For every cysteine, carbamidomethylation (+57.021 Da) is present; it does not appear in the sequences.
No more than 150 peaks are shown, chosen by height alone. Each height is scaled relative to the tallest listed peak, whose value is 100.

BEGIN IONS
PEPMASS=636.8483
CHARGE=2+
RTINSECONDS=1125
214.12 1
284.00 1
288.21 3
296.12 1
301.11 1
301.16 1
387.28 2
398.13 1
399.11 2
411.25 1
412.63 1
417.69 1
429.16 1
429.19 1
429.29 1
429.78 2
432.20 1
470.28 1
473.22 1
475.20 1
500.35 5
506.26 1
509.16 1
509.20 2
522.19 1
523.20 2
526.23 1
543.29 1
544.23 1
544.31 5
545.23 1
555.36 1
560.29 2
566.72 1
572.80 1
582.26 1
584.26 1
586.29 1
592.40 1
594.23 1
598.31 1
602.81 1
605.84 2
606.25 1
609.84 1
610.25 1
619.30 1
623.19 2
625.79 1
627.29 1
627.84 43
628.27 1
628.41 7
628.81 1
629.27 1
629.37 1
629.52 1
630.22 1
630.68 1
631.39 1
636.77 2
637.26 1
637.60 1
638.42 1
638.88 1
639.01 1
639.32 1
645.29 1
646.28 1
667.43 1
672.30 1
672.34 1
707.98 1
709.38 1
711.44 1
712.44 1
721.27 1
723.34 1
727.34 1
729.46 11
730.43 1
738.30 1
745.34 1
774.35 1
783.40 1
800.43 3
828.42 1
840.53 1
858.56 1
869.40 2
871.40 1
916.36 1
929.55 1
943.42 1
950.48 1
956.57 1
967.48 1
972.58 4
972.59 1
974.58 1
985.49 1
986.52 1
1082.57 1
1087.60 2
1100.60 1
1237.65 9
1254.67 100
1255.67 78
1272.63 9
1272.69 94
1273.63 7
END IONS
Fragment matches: y2 +IR at 288.21; y3 +V at 387.28; y4 +I at 500.35; y5 +Q at 628.41; y6 +T at 729.46; y7^2 +K at 429.29; y8 +D at 972.58; y9 +D at 1087.60; y9^2 at 544.31; b3 +QGD at 301.11; b5 +DK at 544.23; b6 +T at 645.29; b9 +QIV at 985.49; y6-H2O at 711.44; y6-NH3 at 712.44; y7-NH3 at 840.53; b4-H2O at 398.13; b4-NH3 at 399.11; b5-H2O at 526.23; b6-NH3 at 628.27; b8-NH3 at 869.40; b9-H2O at 967.48; prec-H2O^2 at 627.84; prec at 1272.69
First choice: QGDDKTQIVIR
Conf.: 0.99
Modified residues: none | Elemental formula: C53H93N17O19 | Calculated mass: 1271.6834 Da | Precursor mass error: -1.0 ppm | Intensity explained: 40% | Cleavages seen: 8 of 10 | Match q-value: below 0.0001 | Protein match: YjgP/YjgQ family membrane permease (CCNA_01761, A0A0H3C7C4) | Neutral mass: 1271.682 Da

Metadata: This one is from Caulobacter vibrioides NA1000. The sample: strain: NA1000; medium: PYE. The protease used was trypsin. Instrument = timsTOF Pro.